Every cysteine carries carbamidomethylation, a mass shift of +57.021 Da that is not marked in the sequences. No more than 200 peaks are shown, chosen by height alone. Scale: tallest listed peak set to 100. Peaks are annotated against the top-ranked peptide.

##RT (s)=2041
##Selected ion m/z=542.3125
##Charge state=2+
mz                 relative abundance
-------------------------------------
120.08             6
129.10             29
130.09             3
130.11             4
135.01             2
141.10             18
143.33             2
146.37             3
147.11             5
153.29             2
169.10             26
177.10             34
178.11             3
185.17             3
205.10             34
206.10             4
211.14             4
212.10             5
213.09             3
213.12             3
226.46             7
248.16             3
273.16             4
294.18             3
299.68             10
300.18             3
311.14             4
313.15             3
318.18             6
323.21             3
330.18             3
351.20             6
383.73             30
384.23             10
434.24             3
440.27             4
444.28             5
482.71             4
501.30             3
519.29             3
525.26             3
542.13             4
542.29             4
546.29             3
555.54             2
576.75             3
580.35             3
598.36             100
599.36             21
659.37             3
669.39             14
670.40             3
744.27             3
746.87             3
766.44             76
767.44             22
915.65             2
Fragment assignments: y1 at 147.11 | y2 at 248.16 | y4 at 444.28 | y5 at 501.30 | y6 at 598.36 | y6 2+ at 299.68 | y7 at 669.39 | y8 at 766.44 | y8 2+ at 383.73 | y9 2+ at 440.27 | b2 at 205.10 | b3 at 318.18 | y1-H2O at 129.10 | y1-NH3 at 130.09 | y6-H2O at 580.35 | a2 at 177.10 | PA-CO internal at 141.10 | PA internal at 169.10 | LP internal at 211.14 | PGPV internal at 351.20 | imm F at 120.08 | y1-H2O isotope at 130.11 | a2 isotope at 178.11 | b2 isotope at 206.10 | y6 2+ isotope at 300.18 | y8 2+ isotope at 384.23 | y6 isotope at 599.36 | y7 isotope at 670.40 | y8 isotope at 767.44
Best candidate: GFLPAPGPVTK, 99%
Share of listed intensity explained: 84% | Bond coverage: 8 of 10 | Order taken from the database: G1-F2, P8-V9

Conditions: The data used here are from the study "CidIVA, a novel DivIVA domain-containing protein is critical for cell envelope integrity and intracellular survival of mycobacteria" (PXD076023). Protease for the digest: trypsin. Instrument: orbitrap, HCD.